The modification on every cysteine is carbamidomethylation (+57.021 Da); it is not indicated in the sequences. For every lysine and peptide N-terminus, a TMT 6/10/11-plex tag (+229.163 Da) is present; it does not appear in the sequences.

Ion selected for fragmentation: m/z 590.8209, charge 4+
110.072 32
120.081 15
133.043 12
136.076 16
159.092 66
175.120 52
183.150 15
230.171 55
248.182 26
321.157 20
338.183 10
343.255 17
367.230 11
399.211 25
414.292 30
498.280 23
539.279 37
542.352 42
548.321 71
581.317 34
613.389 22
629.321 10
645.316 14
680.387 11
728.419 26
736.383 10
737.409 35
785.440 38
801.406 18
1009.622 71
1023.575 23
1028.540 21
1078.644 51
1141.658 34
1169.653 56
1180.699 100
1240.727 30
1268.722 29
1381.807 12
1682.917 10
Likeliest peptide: HGDIKCVLNEGMPIYR
How sure: very strong, 99%
PTMs: only the fixed ones
Theoretical neutral mass: 2359.2546 Da
Mass error: -0.1 ppm
Matched intensity: 45%
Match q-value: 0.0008
Source protein: DnaJ homolog subfamily A member 1 (DNAJA1, P31689)
Species: Homo sapiens
Measured neutral mass: 2359.254 Da
Identified fragments:
* 110.072 = imm H
* 133.043 = imm C(cam)
* 136.076 = imm Y
* 175.120 = y1
* 230.171 = whole tag
* 321.157 = y2-NH3
* 338.183 = y2
* 367.230 = b1
* 539.279 = b3
* 548.321 = y4
* 736.383 = y6
* 1009.622 = b5
* 1141.658 = a6
* 1169.653 = b6
* 1240.727 = a7
* 1268.722 = b7
* 1381.807 = b8

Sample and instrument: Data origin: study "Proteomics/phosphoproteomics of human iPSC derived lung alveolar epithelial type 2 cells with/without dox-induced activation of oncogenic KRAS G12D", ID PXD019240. Sample from Homo sapiens. Sample details: strain: iPSC line with NKX2-1 GFP and SFTPC tdTomato reporters; material: iPSC-derived alveolar epithelial type 2 cells; genotype: doxycycline-inducible KRAS G12D in AAVS1; extract: whole proteome; tmt mix: doxycycline vs vehicle. Protein digestion was performed with trypsin. The measurements were made on Q Exactive HF-X. The software merged each recognised isotope cluster into one peak at charge 1.